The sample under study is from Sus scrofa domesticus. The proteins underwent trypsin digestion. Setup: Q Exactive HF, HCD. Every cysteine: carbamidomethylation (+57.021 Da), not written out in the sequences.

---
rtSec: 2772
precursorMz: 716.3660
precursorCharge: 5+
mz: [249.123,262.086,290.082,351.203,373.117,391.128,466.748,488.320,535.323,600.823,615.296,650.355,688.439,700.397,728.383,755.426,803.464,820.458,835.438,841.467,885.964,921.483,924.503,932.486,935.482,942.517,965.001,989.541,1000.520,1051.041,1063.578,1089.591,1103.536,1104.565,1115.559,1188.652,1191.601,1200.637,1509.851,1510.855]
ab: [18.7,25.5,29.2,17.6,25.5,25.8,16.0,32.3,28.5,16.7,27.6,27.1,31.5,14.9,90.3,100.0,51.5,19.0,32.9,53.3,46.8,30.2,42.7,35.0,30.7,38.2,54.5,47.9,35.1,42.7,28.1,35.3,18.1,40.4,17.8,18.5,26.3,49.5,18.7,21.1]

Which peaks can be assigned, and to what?
y14(2+): 755.426
b6: 728.383
y18(2+): 965.001
b7: 841.467
y11: 1200.637
y16(2+): 885.964
y20(2+): 1051.041
b8-H2O: 924.503
b8: 942.517
b9: 1089.591
y19(2+): 1000.520
y15(2+): 835.438
y9: 935.482
y17(2+): 921.483
internal CE: 290.082
y5: 535.323
y10: 1063.578
b5: 615.296
y6: 650.355
internal CET: 391.128
internal TC: 262.086
internal CET-H2O: 373.117
y14 isotope: 1510.855
y8: 820.458
internal TF: 249.123
y14: 1509.851
b10: 1188.652
y21(2+): 1115.559
y3: 351.203
y11(2+): 600.823

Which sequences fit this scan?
{"KIEDELITFVCETASATCPLVHKDGIDLAGFK": 0.99}

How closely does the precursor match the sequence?
The theoretical m/z is 716.3642, which gives an error of +2.6 ppm.